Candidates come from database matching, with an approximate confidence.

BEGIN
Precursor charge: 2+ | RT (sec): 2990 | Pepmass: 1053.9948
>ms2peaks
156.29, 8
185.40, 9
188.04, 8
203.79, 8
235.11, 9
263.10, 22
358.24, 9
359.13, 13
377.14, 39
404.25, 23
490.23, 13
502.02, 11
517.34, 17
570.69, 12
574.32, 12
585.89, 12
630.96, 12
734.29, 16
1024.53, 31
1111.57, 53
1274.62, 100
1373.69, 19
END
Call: DFNIDEVYSGESSFIGSLK (prob. 99%)
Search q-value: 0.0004; Measured neutral mass: 2105.975 Da
Assigned peaks:
mz,ion
404.25,y4+
517.34,y5+
1024.53,y10+
1111.57,y11+
1274.62,y12+
1373.69,y13+
263.10,b2+
377.14,b3+
490.23,b4+
734.29,b6+
359.13,b3-H2O+
235.11,a2+

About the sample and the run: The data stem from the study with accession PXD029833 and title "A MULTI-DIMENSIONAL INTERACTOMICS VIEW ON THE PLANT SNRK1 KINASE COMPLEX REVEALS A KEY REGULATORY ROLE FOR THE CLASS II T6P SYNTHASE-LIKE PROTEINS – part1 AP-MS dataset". The sample derives from Arabidopsis thaliana. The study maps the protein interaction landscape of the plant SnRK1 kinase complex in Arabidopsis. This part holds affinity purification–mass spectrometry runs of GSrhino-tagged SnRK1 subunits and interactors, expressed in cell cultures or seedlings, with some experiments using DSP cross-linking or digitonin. The digesting enzyme was trypsin.